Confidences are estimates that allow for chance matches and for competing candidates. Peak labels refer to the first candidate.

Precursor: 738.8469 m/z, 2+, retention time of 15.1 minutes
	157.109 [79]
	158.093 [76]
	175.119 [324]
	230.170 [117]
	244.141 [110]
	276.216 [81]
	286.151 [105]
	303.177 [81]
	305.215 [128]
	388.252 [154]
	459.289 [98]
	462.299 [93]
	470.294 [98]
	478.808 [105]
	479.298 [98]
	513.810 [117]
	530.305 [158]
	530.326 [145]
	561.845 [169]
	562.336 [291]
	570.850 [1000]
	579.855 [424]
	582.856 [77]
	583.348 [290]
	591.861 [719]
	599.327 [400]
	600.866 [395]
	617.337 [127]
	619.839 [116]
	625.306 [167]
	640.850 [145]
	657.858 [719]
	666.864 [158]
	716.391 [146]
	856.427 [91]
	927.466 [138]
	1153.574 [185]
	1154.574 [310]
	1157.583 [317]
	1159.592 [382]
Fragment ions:
157.109	y1-H2O
158.093	y1-NH3
175.119	y1
286.151	y2-NH3
303.177	y2
305.215	whole tag
459.289	b2-CH4SO
530.305	y4
530.326	b3-CH4SO
599.327	y5-H3PO4
716.391	b5-CH4SO
856.427	y8-H3PO4
927.466	y9-H3PO4
ID: [+304.2071]-M[+15.9949]AAADS[+79.9663]VQQR [almost certain]
Formula: C50[13C]7H99N16[15N]2O23PS | Precursor error: +1.9 ppm | Share of listed intensity explained: 22% | Bonds covered: 3 of 9 | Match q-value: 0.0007 | Measured neutral mass: 1475.679 Da

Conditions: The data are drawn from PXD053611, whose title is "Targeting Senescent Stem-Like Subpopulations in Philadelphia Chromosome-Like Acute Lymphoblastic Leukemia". Sample: Mus musculus. The sample: run type: fraction series; material: leukemia cells from xenograft; health: CRLF2-rearranged Ph-like B-cell acute lymphoblastic leukemia; treatment: ruxolitinib in vivo; extract: TiO2 phosphopeptide enrichment; mixed channels: ruxolitinib 0, 3, 7, 28, 56 days in two xenograft models; fraction: 5. Proteolytic enzyme: trypsin. The mass spectrometer used was Q Exactive HF, with HCD as the fragmentation method.